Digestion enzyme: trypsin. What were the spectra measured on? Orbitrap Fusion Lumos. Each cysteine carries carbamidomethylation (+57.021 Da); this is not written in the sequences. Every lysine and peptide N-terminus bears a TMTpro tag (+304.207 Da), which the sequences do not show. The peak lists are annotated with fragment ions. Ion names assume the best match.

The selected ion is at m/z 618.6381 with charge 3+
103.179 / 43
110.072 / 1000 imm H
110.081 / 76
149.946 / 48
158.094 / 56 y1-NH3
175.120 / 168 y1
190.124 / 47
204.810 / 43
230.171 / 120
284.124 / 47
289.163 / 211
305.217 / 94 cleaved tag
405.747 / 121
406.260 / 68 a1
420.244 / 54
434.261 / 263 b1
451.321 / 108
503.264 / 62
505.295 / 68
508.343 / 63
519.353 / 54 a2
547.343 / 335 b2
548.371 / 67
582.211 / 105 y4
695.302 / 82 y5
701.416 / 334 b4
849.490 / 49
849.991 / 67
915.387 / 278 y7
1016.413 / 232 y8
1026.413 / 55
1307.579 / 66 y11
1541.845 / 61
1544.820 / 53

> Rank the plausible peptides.
  ELPGHTGYLSCCR 99%